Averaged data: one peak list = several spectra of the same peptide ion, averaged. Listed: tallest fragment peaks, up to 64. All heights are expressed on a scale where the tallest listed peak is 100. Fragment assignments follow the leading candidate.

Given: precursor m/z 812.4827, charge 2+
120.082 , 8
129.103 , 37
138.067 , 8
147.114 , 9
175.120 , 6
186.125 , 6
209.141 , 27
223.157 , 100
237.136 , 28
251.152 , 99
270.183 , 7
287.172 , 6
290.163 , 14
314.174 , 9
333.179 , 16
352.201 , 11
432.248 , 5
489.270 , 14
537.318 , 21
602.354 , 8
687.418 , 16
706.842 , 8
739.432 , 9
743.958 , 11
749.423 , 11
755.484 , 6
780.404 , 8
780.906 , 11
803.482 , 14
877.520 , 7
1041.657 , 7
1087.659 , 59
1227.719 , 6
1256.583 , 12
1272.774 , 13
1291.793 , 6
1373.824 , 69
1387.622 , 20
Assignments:
120.082 → imm. F
129.103 → y1-H2O
147.114 → y1
186.125 → internal GK
223.157 → a2
251.152 → b2
270.183 → internal LGV
287.172 → internal TGK
333.179 → y3
352.201 → b3
432.248 → y4
489.270 → y5
537.318 → b5
602.354 → y6
687.418 → y13^2
739.432 → b14^2
743.958 → y14^2
749.423 → y7
803.482 → parent-H2O^2
877.520 → y8
1087.659 → y10
1272.774 → y12
1291.793 → b12
1373.824 → y13
Possible peptides:
1) HITGKPIKFLGVGEK 99%
PTMs: none | Formula: C76H126N20O19 | Calculated monoisotopic mass: 1622.9508 Da | Cleavages seen: 11 of 14 | Species: Escherichia coli

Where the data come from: The sample was sourced from Escherichia coli. Peptides were fragmented with HCD.